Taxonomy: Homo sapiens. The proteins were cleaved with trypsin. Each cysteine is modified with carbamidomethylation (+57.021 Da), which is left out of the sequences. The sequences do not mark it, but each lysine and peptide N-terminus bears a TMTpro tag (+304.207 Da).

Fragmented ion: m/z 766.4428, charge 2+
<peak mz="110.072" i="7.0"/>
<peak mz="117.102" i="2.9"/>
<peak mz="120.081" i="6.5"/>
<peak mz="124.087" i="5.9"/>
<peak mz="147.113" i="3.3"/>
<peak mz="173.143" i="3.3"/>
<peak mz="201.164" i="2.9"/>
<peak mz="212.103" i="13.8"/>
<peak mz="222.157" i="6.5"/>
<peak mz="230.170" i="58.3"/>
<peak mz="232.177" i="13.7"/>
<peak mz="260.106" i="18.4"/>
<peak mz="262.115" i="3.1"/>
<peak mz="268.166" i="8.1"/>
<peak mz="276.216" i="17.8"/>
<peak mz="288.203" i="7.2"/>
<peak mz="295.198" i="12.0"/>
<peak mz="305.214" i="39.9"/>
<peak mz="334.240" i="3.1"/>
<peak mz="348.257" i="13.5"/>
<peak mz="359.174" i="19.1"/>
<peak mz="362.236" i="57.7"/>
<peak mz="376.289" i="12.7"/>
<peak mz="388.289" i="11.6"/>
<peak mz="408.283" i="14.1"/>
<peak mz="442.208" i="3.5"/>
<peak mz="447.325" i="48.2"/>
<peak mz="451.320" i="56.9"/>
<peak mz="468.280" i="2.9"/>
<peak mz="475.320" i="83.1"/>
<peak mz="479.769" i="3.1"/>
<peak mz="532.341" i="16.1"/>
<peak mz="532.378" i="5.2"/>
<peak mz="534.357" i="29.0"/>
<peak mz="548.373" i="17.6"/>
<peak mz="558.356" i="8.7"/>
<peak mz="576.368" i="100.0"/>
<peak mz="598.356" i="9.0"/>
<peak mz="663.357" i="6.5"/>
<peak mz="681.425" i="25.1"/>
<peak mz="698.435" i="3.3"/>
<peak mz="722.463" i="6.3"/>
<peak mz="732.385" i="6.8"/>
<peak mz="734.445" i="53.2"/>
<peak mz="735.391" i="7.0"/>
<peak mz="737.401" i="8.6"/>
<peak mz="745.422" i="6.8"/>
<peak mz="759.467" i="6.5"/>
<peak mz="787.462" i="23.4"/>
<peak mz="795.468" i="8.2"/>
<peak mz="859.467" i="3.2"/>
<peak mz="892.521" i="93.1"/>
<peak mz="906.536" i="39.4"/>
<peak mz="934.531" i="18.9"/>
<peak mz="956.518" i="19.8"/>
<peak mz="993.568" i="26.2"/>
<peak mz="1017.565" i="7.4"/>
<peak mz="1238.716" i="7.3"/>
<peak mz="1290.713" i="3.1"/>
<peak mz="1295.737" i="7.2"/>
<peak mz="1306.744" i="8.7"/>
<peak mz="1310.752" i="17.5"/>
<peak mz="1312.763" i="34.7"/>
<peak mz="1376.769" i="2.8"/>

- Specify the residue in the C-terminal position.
  Lysine (K)

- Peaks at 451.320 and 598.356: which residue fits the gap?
  With a residue mass of 147.035, methionine (M) with oxidation matches the gap of 147.036.

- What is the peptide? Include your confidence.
  #1 GITPNFM[Oxidation]K | 0.99

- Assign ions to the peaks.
  120.081 immonium F, 305.214 intact tag, 334.240 a1, 359.174 internal PNF, 362.236 b1, 447.325 a2, 451.320 y1, 475.320 b2, 534.357 y2-CH4SO, 548.373 a3, 558.356 b3-H2O, 576.368 b3, 598.356 y2, 681.425 y3-CH4SO, 734.445 parent-CH4SO++, 745.422 y3, 759.467 a5, 787.462 b5, 795.468 y4-CH4SO, 859.467 y4, 892.521 y5-CH4SO, 906.536 a6, 934.531 b6, 956.518 y5, 993.568 y6-CH4SO, 1017.565 b7-CH4SO

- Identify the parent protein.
  Mitochondrial adenyl nucleotide antiporter SLC25A24 (SLC25A24, Q6NUK1), residues 446 to 453.

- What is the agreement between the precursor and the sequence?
  Calculation gives m/z 766.4435, hence an error of -1.0 ppm.

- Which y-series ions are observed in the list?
  y1, y2, y3, y4 and y5.